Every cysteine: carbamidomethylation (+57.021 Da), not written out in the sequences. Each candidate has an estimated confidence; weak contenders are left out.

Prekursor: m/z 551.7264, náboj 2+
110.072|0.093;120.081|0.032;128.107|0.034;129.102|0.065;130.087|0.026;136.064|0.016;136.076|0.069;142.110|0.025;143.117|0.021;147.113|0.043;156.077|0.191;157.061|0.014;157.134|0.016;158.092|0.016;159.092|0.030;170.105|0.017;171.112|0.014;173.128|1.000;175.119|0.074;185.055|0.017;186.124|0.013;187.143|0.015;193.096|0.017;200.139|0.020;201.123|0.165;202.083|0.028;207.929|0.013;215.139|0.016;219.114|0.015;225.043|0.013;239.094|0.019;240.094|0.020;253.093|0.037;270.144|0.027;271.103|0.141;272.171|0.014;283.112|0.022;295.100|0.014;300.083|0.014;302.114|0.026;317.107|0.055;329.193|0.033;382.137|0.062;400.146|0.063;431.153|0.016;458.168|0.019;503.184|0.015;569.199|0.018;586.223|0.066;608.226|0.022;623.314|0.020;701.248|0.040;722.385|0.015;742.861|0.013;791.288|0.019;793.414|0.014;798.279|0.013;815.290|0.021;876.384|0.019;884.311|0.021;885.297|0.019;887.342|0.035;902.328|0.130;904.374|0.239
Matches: {"SLSNDWEDH": "99%"}
Molecular formula: C46H63N13O19
Monoisotopic mass: 1101.4363 Da
Share of listed intensity explained: 65%
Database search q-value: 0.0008
Measured neutral mass: 1101.438 Da
Residues the ladder does not order: S1-L2
Peak assignments:
  173.13 a2
  156.08 y1
  201.12 b2
  271.10 y2
  902.33 y7
  110.07 immonium H
  586.22 y4
  400.15 y3
  382.14 y3-H2O
  317.11 internal-SND
  701.25 y5
  253.09 y2-H2O
  159.09 immonium W
  202.08 internal-SN
  270.14 b3-H2O
  302.11 internal-DW
  815.29 y6
  884.31 y7-H2O
  885.30 y7-NH3
  431.15 internal-DWE
  503.18 internal-SNDW

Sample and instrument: Proteolytic enzyme: trypsin. Spectra were recorded on Q Exactive using HCD fragmentation.